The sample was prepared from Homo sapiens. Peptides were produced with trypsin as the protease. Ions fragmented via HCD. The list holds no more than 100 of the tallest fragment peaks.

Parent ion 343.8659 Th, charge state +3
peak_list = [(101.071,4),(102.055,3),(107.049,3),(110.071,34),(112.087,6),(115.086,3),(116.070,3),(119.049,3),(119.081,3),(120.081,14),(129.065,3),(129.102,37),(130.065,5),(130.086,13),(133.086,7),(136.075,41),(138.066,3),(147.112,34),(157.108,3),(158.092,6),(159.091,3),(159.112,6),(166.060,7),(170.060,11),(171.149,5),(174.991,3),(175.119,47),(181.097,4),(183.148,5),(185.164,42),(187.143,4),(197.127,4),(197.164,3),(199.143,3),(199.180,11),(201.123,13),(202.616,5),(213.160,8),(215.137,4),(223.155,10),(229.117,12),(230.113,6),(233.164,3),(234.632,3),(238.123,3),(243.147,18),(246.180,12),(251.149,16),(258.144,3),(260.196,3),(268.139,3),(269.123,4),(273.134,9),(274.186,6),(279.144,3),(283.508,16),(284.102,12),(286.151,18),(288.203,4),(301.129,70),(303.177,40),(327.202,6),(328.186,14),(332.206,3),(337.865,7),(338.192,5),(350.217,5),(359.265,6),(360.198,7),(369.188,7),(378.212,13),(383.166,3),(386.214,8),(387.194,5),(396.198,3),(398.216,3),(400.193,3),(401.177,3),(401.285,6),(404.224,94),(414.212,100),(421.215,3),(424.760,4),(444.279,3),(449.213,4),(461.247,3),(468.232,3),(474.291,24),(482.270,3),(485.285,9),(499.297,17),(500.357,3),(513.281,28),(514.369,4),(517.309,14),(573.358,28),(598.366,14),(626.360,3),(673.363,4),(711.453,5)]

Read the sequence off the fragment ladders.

The precursor at m/z 343.8659 with charge 3+ has a neutral mass of 1028.576 Da.

From a start of water plus a proton (19.018), the y ions read from the C-terminal end:
y1 175.119: +156.101 = R
y2 303.177: +128.058 = Q
y3 404.224: +101.047 = T
y4 517.309: +113.085 = L/I
Gap from the last y ion to MH+: 512.27 = a stretch that the mass alone does not identify

The b-ion series, read from the N-terminus, with a start of 1.007 (one proton):
b2 301.129: +300.122 = a gap that fits H + Y, or N + W (order open)
b3 414.212: +113.083 = L/I
b4 513.281: +99.069 = V
b5 626.360: +113.079 = L/I
End of the b ladder to MH+ - H2O: 385.21 = a stretch that the mass alone does not identify

That gives (300.122 Da)LVLTQR; these steps do not settle the rest. L = Leu or Ile.

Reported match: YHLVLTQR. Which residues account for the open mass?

300.122: YH, 300.122 by calculation
Whole peptide: calculated 1028.577 Da, measured 1028.576.

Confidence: near certain
Labelled peaks:
101.071 Q immonium
110.071 H immonium
112.087 R-NH3 immonium
136.075 Y immonium
157.108 y1-H2O
158.092 y1-NH3
175.119 y1
185.164 internal-LV-CO
187.143 internal-LT-CO
197.127 internal-LT-H2O
202.616 y3^2
213.160 internal-LV
215.137 internal-LT
223.155 internal-HL-CO
230.113 internal-TQ
251.149 internal-HL
273.134 a2
286.151 y2-NH3
301.129 b2
303.177 y2
337.865 prec-H2O^3
338.192 prec-NH3^3
350.217 internal-HLV
386.214 a3
387.194 y3-NH3
396.198 b3-H2O
404.224 y3
414.212 b3
424.760 y7-H2O^2
485.285 a4
499.297 y4-H2O
513.281 b4
517.309 y4
598.366 y5-H2O
626.360 b5
711.453 y6-H2O